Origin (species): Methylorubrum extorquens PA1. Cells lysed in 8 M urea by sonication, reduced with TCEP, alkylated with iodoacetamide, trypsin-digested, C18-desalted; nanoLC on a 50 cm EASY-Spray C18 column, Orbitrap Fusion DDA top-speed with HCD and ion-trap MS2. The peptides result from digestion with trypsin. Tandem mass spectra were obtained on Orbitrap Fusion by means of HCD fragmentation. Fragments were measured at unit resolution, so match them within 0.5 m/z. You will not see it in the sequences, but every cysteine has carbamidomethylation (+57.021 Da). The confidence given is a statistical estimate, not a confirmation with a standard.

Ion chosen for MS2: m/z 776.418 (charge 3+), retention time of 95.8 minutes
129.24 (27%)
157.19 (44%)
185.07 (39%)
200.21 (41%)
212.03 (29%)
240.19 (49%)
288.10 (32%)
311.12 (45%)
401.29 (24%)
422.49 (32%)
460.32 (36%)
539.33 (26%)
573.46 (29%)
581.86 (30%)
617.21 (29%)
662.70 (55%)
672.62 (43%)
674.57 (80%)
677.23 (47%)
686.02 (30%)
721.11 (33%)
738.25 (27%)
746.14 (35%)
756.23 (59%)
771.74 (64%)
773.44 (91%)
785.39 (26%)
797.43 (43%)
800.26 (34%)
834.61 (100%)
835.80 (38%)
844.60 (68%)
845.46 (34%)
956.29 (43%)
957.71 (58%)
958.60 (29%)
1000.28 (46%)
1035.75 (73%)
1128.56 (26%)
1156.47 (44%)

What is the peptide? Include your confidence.
EQASEDPFRNPVLAVTLAITR - almost certain, 99%

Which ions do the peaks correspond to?
157.19 (y1-H2O) | 240.19 (b2-H2O) | 460.32 (y4) | 573.46 (y5) | 674.57 (y6) | 686.02 (b12++) | 773.44 (y7) | 834.61 (y15++) | 844.60 (y8) | 845.46 (y8 13C) | 957.71 (y9) | 958.60 (y9 13C) | 1000.28 (y18++) | 1035.75 (y19++)

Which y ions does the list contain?
y4, y5, y6, y7, y8, y9, y15, y18 and y19.

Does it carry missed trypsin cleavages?
The count is 1, after R9.

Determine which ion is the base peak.
Assignment for m/z 834.61: y15++, i.e. the last 15 residues (PFRNPVLAVTLAITR), charge 2+.